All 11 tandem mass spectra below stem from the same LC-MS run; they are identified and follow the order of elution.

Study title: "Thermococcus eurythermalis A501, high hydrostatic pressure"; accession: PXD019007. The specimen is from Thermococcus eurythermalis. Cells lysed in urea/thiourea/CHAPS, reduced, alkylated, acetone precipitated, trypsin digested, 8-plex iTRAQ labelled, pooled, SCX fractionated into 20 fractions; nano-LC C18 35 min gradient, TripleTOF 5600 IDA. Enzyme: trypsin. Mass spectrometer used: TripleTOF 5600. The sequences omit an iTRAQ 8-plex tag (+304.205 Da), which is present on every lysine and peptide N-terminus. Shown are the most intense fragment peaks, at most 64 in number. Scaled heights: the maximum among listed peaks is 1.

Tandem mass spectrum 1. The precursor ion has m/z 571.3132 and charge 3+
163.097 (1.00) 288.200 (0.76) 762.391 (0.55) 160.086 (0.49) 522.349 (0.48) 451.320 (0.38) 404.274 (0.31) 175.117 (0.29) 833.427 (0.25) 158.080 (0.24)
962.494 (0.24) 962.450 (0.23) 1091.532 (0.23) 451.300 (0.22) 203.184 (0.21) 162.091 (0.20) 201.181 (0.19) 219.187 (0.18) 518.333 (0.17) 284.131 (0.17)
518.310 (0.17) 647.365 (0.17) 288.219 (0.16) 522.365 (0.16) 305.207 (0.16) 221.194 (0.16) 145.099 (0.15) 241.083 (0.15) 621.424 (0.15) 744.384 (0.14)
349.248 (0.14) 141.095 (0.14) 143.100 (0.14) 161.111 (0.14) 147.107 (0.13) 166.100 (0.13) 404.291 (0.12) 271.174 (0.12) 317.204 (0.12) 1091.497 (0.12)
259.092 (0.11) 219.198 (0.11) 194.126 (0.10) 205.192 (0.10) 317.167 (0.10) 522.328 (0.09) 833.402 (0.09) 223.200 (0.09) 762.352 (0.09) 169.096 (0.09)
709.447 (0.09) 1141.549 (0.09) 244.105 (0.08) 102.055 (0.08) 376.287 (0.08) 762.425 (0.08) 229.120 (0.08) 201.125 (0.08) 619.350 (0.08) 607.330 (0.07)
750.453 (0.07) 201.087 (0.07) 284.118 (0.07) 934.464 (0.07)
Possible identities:
  VNEDAEEVAK (confidence 0.99)
Mods: only the fixed ones | Chemical formula: C59[13C]14H122N18[15N]2O26 | Backbone bonds with an ion: 9 of 9 | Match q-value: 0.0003 | Source protein: Probable translation initiation factor IF-2 (infB, A0A097QVH0) | Location: 418-427 | Species: Thermococcus eurythermalis | Precursor neutral mass: 1710.918 Da
Assignments: immonium E at 102.055; a1 at 376.287; b1 at 404.274; y1 at 451.320; b2 at 518.333; y2 at 522.349; y3 at 621.424; b3 at 647.365; b4-H2O at 744.384; y4 at 750.453; b4 at 762.391; b5 at 833.427; b7 at 1091.532

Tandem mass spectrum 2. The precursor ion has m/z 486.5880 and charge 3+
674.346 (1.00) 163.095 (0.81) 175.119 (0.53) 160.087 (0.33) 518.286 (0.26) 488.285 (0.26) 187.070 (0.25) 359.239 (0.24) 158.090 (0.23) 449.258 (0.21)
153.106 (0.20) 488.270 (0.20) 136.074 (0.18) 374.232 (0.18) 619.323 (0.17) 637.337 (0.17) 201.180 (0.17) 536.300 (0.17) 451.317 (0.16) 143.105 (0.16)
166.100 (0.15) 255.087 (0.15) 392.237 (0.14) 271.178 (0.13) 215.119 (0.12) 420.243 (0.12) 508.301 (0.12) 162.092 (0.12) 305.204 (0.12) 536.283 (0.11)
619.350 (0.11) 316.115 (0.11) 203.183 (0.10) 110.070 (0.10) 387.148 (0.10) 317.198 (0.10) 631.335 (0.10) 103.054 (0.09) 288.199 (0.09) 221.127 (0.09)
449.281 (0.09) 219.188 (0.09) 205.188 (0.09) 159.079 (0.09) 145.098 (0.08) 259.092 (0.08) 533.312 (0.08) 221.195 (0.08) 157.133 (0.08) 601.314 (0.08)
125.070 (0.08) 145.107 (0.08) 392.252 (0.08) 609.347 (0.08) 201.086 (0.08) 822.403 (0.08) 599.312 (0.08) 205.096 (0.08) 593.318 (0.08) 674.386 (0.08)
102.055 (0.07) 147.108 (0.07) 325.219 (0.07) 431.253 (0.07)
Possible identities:
  SGSTFGEEALR (confidence 0.99)
Mods: only the fixed ones | Chemical formula: C55[13C]7H100N17[15N]O22 | Backbone bonds with an ion: 9 of 10 | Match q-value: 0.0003 | Source protein: A-type ATP synthase subunit F (atpF, A0A097QSH5) | Location: 79-89 | Species: Thermococcus eurythermalis | Precursor neutral mass: 1456.742 Da
Assignments: immonium E at 102.055; y1-NH3 at 158.090; y1 at 175.119; y2-NH3 at 271.178; y2 at 288.199; internal-GEE at 316.115; y3 at 359.239; internal-GEEA at 387.148; b1 at 392.252; b2-H2O at 431.253; b2 at 449.258; y4 at 488.285; a3 at 508.301; b3-H2O at 518.286; b3 at 536.300; y5-H2O at 599.312; a4 at 609.347; b4 at 637.337; y6 at 674.346

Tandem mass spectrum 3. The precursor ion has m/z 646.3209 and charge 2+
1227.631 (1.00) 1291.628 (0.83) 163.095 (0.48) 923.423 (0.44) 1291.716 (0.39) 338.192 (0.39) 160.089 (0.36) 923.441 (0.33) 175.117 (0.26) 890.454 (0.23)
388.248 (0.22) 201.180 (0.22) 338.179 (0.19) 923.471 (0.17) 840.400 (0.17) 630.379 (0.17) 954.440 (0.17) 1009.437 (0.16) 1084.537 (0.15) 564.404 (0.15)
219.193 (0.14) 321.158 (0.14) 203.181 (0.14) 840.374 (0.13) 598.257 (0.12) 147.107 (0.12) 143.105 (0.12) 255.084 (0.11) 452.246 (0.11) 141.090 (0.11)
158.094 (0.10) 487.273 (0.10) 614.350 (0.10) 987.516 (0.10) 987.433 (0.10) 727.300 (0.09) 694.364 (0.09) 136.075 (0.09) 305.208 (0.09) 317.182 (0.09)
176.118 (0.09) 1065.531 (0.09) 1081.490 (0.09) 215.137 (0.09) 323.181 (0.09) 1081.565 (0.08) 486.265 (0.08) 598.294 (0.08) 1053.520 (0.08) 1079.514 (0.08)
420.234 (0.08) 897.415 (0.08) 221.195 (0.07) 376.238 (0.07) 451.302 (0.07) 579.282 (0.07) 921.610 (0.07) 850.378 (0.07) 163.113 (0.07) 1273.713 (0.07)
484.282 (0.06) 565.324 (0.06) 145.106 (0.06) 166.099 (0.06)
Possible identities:
  M[Oxidation]LEMEYR (confidence 0.99)
Mods: oxidation on M1 | Chemical formula: C48[13C]7H90N13[15N]O17S2 | Backbone bonds with an ion: 5 of 6 | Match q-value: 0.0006 | Source protein: CBS domain-containing protein (TEU_04775, A0A097QT94) | Location: 86-92 | Species: Thermococcus eurythermalis | Precursor neutral mass: 1290.627 Da
Assignments: immonium Y at 136.075; y1-NH3 at 158.094; y1 at 175.117; intact tag at 305.208; y2-NH3 at 321.158; y2 at 338.179; b1 at 452.246; b2 at 565.324; y4 at 598.257; b3 at 694.364; y5 at 727.300; y6 at 840.400; b5-CH4SO at 890.454; b5 at 954.440; p at 1291.628

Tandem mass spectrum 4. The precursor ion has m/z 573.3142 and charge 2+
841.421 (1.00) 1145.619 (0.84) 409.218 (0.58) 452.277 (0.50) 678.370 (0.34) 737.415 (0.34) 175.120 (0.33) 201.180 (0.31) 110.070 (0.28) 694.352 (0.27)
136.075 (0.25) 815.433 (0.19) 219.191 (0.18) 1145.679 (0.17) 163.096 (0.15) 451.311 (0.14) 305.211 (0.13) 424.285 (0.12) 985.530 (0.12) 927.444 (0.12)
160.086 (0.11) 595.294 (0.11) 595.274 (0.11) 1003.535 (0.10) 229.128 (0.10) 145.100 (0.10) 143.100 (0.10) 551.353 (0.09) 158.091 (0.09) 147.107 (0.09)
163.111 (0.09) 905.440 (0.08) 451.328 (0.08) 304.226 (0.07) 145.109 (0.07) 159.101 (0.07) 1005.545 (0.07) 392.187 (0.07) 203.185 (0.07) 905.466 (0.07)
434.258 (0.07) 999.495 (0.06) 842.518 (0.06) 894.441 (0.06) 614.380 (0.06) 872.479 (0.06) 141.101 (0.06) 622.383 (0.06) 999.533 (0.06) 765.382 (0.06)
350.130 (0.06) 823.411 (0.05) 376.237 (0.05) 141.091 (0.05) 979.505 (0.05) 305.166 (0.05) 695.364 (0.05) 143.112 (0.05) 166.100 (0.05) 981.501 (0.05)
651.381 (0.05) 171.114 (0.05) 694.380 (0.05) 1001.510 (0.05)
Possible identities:
  FVADYAR (confidence 0.95)
Mods: only the fixed ones | Chemical formula: C46[13C]7H80N13[15N]O14 | Backbone bonds with an ion: 5 of 6 | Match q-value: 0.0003 | Source protein: Dihydropyrimidine dehydrogenase (TEU_00405, A0A097QR26) | Location: 131-137 | Species: Thermococcus eurythermalis | Precursor neutral mass: 1144.614 Da
Assignments: immonium Y at 136.075; y1-NH3 at 158.091; y1 at 175.120; y2-NH3 at 229.128; intact tag at 305.211; y3-NH3 at 392.187; y3 at 409.218; a1 at 424.285; b1 at 452.277; b2 at 551.353; y5 at 595.274; b3 at 622.383; y6 at 694.352; b4 at 737.415; p at 1145.619

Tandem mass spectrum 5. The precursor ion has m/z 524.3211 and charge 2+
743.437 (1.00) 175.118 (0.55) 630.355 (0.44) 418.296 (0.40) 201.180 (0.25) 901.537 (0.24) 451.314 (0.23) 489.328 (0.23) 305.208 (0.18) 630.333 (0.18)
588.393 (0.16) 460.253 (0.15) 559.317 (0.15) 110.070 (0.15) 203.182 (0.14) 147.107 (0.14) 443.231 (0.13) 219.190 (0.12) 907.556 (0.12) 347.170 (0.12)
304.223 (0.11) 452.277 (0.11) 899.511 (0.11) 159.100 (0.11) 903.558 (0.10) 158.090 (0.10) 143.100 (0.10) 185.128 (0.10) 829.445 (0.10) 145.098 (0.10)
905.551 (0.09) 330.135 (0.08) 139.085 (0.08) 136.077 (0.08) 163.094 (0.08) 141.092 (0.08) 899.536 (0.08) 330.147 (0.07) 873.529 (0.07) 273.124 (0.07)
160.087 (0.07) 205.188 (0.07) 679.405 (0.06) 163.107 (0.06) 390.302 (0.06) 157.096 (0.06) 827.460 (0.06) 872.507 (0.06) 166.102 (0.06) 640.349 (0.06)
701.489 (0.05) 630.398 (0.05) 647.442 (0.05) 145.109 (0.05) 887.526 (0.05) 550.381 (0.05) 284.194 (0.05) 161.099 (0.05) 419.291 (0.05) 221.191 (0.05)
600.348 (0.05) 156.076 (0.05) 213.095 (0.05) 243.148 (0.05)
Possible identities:
  IAVLGDR (confidence 0.98)
Mods: only the fixed ones | Chemical formula: C39[13C]7H82N13[15N]O13 | Backbone bonds with an ion: 5 of 6 | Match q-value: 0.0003 | Source protein: A-type ATP synthase subunit F (atpF, A0A097QSH5) | Location: 3-9 | Species: Thermococcus eurythermalis | Precursor neutral mass: 1046.628 Da
Assignments: y1-NH3 at 158.090; y1 at 175.118; y2-NH3 at 273.124; internal-AVL at 284.194; y3-NH3 at 330.135; y3 at 347.170; a1 at 390.302; b1 at 418.296; y4-NH3 at 443.231; y4 at 460.253; b2 at 489.328; y5 at 559.317; b3 at 588.393; y6 at 630.355; b4 at 701.489; b6 at 873.529

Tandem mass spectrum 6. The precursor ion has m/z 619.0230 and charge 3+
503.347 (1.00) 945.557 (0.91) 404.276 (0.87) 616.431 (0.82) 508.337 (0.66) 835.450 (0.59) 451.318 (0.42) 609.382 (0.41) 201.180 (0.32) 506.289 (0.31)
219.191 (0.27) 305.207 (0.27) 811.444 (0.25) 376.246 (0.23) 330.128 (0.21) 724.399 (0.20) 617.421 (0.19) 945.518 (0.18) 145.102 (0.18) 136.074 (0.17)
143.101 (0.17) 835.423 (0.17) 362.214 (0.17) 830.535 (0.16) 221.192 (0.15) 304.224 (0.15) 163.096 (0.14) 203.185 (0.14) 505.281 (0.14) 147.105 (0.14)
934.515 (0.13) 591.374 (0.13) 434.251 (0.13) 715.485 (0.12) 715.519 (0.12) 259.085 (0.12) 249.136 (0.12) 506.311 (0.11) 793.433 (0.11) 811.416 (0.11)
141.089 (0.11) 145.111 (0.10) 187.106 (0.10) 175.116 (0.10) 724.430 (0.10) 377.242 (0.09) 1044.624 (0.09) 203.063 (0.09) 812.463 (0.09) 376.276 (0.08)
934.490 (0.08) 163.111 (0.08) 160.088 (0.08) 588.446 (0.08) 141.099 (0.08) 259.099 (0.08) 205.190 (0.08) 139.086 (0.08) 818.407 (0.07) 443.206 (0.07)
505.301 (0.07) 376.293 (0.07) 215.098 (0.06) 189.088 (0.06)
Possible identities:
  VVIVDDVSDTGK (confidence 0.99)
Mods: only the fixed ones | Chemical formula: C67[13C]14H139N19[15N]2O27 | Backbone bonds with an ion: 9 of 11 | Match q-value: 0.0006 | Source protein: Xanthine phosphoribosyltransferase (TEU_03705, A0A097QSU8) | Location: 87-98 | Species: Thermococcus eurythermalis | Precursor neutral mass: 1854.047 Da
Assignments: internal-VS at 187.106; internal-VDD at 330.128; b1 at 404.276; y1 at 451.318; b2 at 503.347; y2 at 508.337; a3 at 588.446; y3-H2O at 591.374; y3 at 609.382; b3 at 616.431; y5-H2O at 793.433; y5 at 811.444; b5 at 830.535; b6 at 945.557; b7 at 1044.624

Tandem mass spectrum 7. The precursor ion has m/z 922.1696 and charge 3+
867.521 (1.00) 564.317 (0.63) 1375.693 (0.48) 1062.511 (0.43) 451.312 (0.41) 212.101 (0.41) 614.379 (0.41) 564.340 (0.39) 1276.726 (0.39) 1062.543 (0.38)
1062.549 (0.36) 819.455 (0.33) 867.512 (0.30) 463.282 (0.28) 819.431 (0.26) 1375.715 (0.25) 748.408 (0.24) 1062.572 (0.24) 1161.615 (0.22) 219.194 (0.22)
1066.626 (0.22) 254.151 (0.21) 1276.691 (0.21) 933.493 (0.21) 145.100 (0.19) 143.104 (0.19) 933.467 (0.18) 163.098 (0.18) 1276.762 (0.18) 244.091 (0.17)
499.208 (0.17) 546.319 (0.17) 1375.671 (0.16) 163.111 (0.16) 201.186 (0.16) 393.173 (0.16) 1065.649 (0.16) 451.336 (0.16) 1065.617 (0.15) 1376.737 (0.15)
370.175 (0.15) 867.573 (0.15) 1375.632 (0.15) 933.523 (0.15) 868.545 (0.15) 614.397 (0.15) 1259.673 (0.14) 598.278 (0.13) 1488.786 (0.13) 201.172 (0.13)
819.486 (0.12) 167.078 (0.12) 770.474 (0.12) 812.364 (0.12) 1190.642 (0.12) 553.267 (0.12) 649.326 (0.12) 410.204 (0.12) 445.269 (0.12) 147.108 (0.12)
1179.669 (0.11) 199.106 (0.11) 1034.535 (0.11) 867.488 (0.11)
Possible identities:
  SATPSANEVVDIPNPTPGVYK (confidence 0.99)
Mods: only the fixed ones | Chemical formula: C109[13C]14H198N30[15N]2O39 | Backbone bonds with an ion: 15 of 20 | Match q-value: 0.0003 | Source protein: Peptidase S8/S53 domain-containing protein (TEU_06030, A0A097QTW9) | Location: 856-876 | Species: Thermococcus eurythermalis | Precursor neutral mass: 2763.487 Da
Assignments: internal-PGV at 254.151; internal-PSAN at 370.175; internal-PNPT at 410.204; b2-H2O at 445.269; y1 at 451.312; b2 at 463.282; b3-H2O at 546.319; b3 at 564.340; y2 at 614.379; b5 at 748.408; y4 at 770.474; b6 at 819.455; y5 at 867.521; b7 at 933.493; b8 at 1062.543; y7 at 1065.617; b9 at 1161.615; y8 at 1179.669; y9-NH3 at 1259.673; y9 at 1276.726; b11 at 1375.693; b12 at 1488.786

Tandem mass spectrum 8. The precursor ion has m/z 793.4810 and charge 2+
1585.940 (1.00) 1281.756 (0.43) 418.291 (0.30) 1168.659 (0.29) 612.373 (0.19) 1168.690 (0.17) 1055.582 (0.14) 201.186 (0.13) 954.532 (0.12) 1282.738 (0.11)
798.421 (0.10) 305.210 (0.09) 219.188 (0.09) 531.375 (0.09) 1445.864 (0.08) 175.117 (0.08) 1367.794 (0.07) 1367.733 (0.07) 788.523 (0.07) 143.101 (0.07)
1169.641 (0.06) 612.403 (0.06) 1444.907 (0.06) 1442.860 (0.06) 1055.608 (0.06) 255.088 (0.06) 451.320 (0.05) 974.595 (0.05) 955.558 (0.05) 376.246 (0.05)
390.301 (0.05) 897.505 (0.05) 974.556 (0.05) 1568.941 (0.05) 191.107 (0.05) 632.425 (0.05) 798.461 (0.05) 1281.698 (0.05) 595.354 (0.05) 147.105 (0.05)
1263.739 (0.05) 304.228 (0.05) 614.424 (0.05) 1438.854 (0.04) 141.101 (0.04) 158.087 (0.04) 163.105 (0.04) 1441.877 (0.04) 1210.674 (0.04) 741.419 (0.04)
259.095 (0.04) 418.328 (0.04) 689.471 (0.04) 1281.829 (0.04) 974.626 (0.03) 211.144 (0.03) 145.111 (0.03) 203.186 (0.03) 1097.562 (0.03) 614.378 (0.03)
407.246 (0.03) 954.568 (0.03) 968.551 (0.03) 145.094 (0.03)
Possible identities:
  LLTGVGEPLLNR (confidence 0.99)
Mods: only the fixed ones | Chemical formula: C64[13C]7H124N19[15N]O20 | Backbone bonds with an ion: 8 of 11 | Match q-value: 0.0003 | Source protein: Adenylyltransferase (TEU_02170, A0A097QRY0) | Location: 204-215 | Species: Thermococcus eurythermalis | Precursor neutral mass: 1584.947 Da
Assignments: y1 at 175.117; intact tag at 305.210; a1 at 390.301; b1 at 418.291; b2 at 531.375; y5-NH3 at 595.354; y5 at 612.373; b3-H2O at 614.424; b3 at 632.425; y6 at 741.419; b5 at 788.523; y7 at 798.461; y8 at 897.505; y9 at 954.532; b7 at 974.595; y10 at 1055.582; y11 at 1168.659; p at 1585.940

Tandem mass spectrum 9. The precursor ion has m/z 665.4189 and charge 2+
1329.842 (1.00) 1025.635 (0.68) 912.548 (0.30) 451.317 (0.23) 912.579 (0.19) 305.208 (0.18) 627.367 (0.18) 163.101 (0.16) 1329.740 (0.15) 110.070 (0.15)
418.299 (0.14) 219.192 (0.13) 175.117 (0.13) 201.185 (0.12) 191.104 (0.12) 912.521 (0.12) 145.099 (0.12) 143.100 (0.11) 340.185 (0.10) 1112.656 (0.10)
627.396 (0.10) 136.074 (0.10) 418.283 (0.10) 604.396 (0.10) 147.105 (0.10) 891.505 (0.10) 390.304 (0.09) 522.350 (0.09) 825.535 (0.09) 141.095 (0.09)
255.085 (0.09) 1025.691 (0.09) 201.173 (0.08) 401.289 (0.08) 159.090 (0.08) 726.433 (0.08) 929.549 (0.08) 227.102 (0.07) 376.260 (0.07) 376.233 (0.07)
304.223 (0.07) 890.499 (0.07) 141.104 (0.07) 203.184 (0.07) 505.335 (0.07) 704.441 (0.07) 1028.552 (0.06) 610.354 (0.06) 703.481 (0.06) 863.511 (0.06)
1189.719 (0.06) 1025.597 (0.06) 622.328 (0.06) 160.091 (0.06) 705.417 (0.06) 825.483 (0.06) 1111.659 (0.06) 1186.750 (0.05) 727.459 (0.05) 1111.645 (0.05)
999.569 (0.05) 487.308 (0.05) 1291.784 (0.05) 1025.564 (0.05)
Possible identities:
  ISVVPEILR (confidence 0.99)
Mods: only the fixed ones | Chemical formula: C54[13C]7H108N15[15N]O16 | Backbone bonds with an ion: 5 of 8 | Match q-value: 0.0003 | Source protein: Ribose-phosphate pyrophosphokinase (prs, A0A097QRD6) | Location: 270-278 | Species: Thermococcus eurythermalis | Precursor neutral mass: 1328.823 Da
Assignments: y1 at 175.117; a1 at 390.304; y3 at 401.289; b1 at 418.299; b2 at 505.335; b3 at 604.396; y5-NH3 at 610.354; y7 at 825.535; y8 at 912.548; b6 at 929.549; p at 1329.842

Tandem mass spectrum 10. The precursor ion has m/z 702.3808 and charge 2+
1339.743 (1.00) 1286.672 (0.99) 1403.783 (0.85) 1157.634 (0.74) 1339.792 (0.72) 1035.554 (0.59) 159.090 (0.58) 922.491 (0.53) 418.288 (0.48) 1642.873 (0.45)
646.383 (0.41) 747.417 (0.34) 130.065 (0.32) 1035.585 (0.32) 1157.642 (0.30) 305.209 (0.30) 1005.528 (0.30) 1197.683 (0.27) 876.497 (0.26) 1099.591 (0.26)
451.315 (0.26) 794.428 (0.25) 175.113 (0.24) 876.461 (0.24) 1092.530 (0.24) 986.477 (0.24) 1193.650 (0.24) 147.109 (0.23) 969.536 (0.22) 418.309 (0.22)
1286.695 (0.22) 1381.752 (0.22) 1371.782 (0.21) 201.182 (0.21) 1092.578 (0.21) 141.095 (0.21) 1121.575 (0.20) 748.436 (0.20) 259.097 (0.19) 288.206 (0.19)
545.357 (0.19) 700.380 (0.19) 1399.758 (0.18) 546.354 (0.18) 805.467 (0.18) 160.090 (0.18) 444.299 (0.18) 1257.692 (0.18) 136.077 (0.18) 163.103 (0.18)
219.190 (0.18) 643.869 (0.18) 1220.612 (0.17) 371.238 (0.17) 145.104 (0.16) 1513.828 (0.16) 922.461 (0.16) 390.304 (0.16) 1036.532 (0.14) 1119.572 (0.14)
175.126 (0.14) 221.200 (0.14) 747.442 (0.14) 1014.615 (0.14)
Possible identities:
  IQFFEM[Oxidation]LR (confidence 0.90)
Mods: oxidation on M6 | Chemical formula: C58[13C]7H102N15[15N]O16S | Backbone bonds with an ion: 4 of 7 | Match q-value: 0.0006 | Source protein: ATPase (TEU_02040, A0A097QRV5) | Location: 181-188 | Species: Thermococcus eurythermalis | Precursor neutral mass: 1402.747 Da
Assignments: y2 at 288.206; y3-CH4SO at 371.238; a1 at 390.304; b2 at 546.354; b5 at 969.536; y7 at 986.477

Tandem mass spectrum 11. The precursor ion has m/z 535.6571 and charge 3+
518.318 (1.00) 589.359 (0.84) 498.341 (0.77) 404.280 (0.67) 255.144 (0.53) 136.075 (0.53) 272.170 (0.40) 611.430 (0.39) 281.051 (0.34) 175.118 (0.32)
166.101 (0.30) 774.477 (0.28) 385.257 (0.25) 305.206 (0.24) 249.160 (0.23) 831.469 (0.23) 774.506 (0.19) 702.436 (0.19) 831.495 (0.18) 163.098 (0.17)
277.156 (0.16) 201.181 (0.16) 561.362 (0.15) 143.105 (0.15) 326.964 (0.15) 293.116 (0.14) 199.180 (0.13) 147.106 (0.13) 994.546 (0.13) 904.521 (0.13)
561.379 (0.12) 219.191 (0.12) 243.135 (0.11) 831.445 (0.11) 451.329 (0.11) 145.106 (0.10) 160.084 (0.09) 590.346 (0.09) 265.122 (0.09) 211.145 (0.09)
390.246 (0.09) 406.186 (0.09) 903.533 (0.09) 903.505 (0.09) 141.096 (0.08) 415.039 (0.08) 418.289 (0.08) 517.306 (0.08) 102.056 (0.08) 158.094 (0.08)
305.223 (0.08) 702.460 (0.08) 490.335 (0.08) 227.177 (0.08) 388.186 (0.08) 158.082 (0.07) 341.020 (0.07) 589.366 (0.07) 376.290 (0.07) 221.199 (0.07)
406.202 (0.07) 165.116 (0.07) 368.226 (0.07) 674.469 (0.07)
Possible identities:
  VNALEYIIIPR (confidence 0.99)
Mods: only the fixed ones | Chemical formula: C68[13C]7H125N18[15N]O19 | Backbone bonds with an ion: 10 of 10 | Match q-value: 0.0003 | Source protein: A-type ATP synthase subunit D (atpD, A0A097QSF1) | Location: 168-178 | Species: Thermococcus eurythermalis | Precursor neutral mass: 1603.949 Da
Assignments: immonium E at 102.056; immonium Y at 136.075; y1-NH3 at 158.094; y1 at 175.118; internal-IP at 211.145; internal-LE at 243.135; internal-YI-CO at 249.160; y2-NH3 at 255.144; y2 at 272.170; internal-YI at 277.156; y3-NH3 at 368.226; a1 at 376.290; y3 at 385.257; b1 at 404.280; a2 at 490.335; y4 at 498.341; b2 at 518.318; a3 at 561.362; b3 at 589.359; y5 at 611.430; b4 at 702.436; y6 at 774.477; b5 at 831.495; y7 at 903.533; b6 at 994.546